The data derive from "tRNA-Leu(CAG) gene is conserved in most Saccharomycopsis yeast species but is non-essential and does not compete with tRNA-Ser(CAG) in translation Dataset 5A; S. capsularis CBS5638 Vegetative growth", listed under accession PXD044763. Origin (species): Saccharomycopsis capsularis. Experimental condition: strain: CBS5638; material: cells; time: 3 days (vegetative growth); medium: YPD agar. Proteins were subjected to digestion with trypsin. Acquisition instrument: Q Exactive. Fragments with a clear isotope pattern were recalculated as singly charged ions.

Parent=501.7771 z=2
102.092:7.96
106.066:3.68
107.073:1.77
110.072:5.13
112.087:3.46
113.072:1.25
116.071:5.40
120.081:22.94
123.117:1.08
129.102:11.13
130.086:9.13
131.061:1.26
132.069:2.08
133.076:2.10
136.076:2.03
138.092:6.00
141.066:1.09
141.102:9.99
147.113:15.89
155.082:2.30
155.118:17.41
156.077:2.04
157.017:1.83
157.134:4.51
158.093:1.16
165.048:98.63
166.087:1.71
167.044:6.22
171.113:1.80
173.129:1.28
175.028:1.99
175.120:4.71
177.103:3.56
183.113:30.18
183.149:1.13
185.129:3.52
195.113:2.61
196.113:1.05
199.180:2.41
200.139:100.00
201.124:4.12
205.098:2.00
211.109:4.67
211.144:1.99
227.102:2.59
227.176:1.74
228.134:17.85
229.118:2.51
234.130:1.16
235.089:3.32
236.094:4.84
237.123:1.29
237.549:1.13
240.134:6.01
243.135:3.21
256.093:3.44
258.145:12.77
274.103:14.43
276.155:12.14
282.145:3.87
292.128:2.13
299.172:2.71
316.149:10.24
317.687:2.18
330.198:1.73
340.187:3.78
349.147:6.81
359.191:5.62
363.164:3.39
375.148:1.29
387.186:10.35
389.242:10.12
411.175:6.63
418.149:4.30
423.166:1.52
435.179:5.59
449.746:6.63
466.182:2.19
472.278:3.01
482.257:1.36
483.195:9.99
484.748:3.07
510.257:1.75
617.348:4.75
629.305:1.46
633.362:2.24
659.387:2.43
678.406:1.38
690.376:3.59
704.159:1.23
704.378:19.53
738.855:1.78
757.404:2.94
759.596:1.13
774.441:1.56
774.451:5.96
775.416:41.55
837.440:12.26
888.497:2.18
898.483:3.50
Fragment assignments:
mz,ion
129.102,y1-H2O
130.086,y1-NH3
147.113,y1
200.139,a2
211.109,b2-NH3
228.134,b2
256.093,internal ASD-H2O
258.145,y2-H2O
274.103,internal ASD
276.155,y2
282.145,b3-NH3
299.172,b3
316.149,internal SDL
387.186,internal LASD
389.242,y3
617.348,y5
704.378,y6
757.404,y7-H2O
775.416,y7
888.497,y8
Top candidate: NLASDLLEK
Confidence: secure, 99%
Elemental formula: C43H75N11O16
Precursor error: +0.3 ppm
Share of listed intensity explained: 43%
Backbone bonds with an ion: 7 of 8
Order not shown by the fragments: D5-L6